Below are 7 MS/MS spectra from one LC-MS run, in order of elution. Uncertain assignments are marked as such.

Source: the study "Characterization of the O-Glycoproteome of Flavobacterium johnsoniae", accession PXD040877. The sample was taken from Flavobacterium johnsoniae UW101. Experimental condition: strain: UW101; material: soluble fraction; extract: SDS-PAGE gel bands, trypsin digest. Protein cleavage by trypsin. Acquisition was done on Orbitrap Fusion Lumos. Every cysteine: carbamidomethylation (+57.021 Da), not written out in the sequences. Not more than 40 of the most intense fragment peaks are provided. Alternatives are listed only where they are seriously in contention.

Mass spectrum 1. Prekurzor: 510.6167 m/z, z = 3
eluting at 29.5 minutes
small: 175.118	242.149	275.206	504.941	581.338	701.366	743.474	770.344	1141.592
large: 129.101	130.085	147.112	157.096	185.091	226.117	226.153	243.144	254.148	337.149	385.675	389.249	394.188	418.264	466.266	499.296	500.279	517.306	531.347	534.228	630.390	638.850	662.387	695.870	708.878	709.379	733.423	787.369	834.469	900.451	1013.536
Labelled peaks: 129.10 [y1-H2O], 130.09 [y1-NH3], 147.11 [y1], 226.15 [a2], 242.15 [internal LQ], 243.14 [internal NK], 254.15 [b2], 275.21 [y2], 385.68 [b6-NH3²⁺], 389.25 [y3], 394.19 [b6²⁺], 499.30 [y4-H2O], 500.28 [y4-NH3], 504.94 [p-NH3³⁺], 517.31 [y4], 534.23 [internal DRFD], 581.34 [y9²⁺], 630.39 [y5], 638.85 [y10²⁺], 695.87 [y11²⁺], 743.47 [y6], 770.34 [b6-NH3], 787.37 [b6], 900.45 [b7], 1013.54 [b8], 1141.59 [b9]
Putative IDs:
1) [+26.0157]-LNDRFDILQNKK	85%

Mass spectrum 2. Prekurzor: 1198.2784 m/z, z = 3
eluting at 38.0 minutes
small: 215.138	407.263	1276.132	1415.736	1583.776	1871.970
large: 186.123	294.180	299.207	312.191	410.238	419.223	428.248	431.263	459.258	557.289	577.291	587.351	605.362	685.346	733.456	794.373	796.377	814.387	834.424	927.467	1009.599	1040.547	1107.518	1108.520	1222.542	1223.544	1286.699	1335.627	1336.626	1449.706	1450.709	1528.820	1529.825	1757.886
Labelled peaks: 186.12 [internal GK], 215.14 [internal LT], 294.18 [y2], 299.21 [b3], 312.19 [internal PTL], 407.26 [y3], 410.24 [b4-H2O], 428.25 [b4], 459.26 [internal PTLF], 557.29 [b5], 587.35 [y5-H2O], 605.36 [y5], 685.35 [b7], 733.46 [y6], 796.38 [b8-H2O], 814.39 [b8], 927.47 [b9], 1009.60 [y8], 1040.55 [b10], 1276.13 [y24²⁺], 1286.70 [y11], 1415.74 [y12], 1528.82 [y13], 1529.83 [y13 iso1], 1583.78 [b16], 1757.89 [y16]
Putative IDs:
1) LGKEEGAELLTGGDVNHLGGDLEGGYYIKPTLFK picked at isotope +2	99%

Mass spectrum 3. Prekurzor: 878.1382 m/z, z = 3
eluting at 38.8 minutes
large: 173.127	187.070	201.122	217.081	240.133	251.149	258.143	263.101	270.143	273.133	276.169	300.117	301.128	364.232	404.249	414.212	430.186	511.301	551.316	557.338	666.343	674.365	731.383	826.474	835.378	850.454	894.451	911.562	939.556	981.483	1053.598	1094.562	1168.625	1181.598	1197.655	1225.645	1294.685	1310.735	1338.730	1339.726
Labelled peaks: 173.13 [internal SL-CO], 201.12 [internal SL], 217.08 [internal SE], 258.14 [y2-H2O], 263.10 [internal DF], 270.14 [b3-H2O], 276.17 [internal FK], 404.25 [y3], 551.32 [y4], 557.34 [b5], 666.34 [y5], 826.47 [b8], 894.45 [y7], 911.56 [a9], 939.56 [b9], 981.48 [y8], 1053.60 [b10], 1094.56 [y9], 1168.63 [b11], 1181.60 [y10], 1197.66 [a12], 1225.65 [b12], 1294.69 [y11], 1310.74 [a13], 1338.73 [b13], 1339.73 [b13 iso1]
Putative IDs:
1) SSLIRPATINN[+0.9840]GILSLSEVDFKEK	98%

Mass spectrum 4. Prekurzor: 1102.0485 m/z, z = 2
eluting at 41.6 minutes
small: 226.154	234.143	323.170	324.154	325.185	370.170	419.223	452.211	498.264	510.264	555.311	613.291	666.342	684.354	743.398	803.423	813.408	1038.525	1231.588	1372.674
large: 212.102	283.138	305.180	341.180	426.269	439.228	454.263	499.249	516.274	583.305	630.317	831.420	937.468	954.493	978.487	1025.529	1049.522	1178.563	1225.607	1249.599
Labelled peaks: 212.10 [internal PN], 226.15 [b2], 234.14 [y2], 283.14 [internal APN], 305.18 [y3], 323.17 [b3-H2O], 324.15 [b3-NH3], 325.19 [internal PNL], 341.18 [b3], 370.17 [internal PNAS], 419.22 [y4], 426.27 [a4], 439.23 [internal PNLN], 454.26 [b4], 498.26 [y5-H2O], 499.25 [y5-NH3], 516.27 [y5], 555.31 [a5], 583.31 [b5], 613.29 [y6-NH3], 630.32 [y6], 666.34 [b6-H2O], 684.35 [b6], 743.40 [y7], 803.42 [a7], 813.41 [b7-H2O], 831.42 [b7], 937.47 [y9-NH3], 954.49 [y9], 978.49 [b8], 1025.53 [y10], 1049.52 [b9], 1178.56 [b10], 1225.61 [y12], 1231.59 [b11-H2O], 1249.60 [b11], 1372.67 [y13]
Putative IDs:
1) [+26.0157]-KADLETFFAEAPNLNPNASK	90%

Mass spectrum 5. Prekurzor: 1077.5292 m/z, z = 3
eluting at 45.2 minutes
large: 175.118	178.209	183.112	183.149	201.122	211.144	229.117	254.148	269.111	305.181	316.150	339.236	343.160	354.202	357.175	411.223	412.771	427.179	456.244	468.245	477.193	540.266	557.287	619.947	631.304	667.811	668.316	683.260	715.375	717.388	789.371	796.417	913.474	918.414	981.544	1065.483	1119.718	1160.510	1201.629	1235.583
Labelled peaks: 201.12 [y2-NH3], 305.18 [y3], 316.15 [internal DVT], 339.24 [internal KPI], 357.18 [b4], 456.24 [b5], 468.25 [y4], 540.27 [internal PIVDD], 557.29 [b6], 631.30 [y5], 789.37 [y7], 918.41 [y8], 1065.48 [y9], 1235.58 [y11]
Putative IDs:
1) GALDVTVDETVKPIVDDQ[+0.9840]VAVFEGTYYSAK	80%
2) GALDVTVDETVKPIVDDQVAVFEGTYYSAK picked at isotope +1	10%
The extra dalton could be deamidation or an isotope peak.

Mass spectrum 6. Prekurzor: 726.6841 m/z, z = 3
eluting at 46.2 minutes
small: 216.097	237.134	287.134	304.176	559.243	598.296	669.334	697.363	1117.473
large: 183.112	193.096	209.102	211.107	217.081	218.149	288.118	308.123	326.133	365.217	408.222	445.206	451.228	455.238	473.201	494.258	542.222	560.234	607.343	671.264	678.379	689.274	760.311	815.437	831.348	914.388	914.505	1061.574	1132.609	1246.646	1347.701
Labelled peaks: no assignments
Putative IDs: none found

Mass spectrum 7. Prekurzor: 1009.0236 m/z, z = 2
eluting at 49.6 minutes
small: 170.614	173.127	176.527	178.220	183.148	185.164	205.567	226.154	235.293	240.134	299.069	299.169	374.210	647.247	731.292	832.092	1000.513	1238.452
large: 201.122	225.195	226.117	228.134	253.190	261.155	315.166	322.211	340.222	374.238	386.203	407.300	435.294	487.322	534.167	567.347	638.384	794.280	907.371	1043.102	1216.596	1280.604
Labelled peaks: 173.13 [internal IS-CO], 201.12 [internal IS], 225.20 [a2], 228.13 [internal IN], 253.19 [b2], 261.16 [y2], 299.17 [internal INA], 315.17 [internal SIN], 322.21 [b3-H2O], 340.22 [b3], 374.21 [internal LM[+15.9949]I], 374.24 [y3], 386.20 [internal SINA], 435.29 [b4-H2O], 487.32 [y4], 567.35 [b5], 638.38 [b6], 1000.51 [p-NH3²⁺], 1216.60 [y11-CH4SO], 1280.60 [y11]
Putative IDs:
1) [+26.0157]-LISINAVTDSDDLM[+15.9949]IINK	40%